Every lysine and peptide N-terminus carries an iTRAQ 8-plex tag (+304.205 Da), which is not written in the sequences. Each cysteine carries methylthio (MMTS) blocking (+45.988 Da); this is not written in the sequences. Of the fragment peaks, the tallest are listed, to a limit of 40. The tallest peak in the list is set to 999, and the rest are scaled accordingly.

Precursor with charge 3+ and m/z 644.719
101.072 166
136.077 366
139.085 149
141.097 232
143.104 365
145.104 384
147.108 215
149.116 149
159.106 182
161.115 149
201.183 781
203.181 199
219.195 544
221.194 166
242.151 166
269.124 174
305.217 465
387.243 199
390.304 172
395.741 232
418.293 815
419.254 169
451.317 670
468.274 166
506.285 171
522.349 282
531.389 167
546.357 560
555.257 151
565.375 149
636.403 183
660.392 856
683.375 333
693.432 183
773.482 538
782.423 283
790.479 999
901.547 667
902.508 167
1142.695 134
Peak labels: 790.479 = y5; 660.392 = b3; 418.293 = b1; 451.317 = y1; 901.547 = b5; 546.357 = b2; 773.482 = b4; 522.349 = y2; 395.741 = y5^2+; 636.403 = y3; 693.432 = y4; 269.124 = internal PGN; 390.304 = a1; 101.072 = Imm-Q; 242.151 = internal LQ; 1142.695 = b7
Proposed peptides:
  LQNLQLQPGNAK	confident
Modifications: only the fixed ones
Calculated mass: 1931.1414 Da
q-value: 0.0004
Source protein: Sterol carrier protein 2 (SCP2, P22307)
Protein positions: 535-546
Species: Homo sapiens
Observed mass: 1931.135 Da
Order taken from the database: L6-Q7

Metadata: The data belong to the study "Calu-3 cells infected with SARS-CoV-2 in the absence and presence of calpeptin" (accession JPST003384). Material from Homo sapiens was analysed. Experimental condition: strain: Calu-3; material: cells. The protease here was trypsin. Note that the instrument was TripleTOF 5600.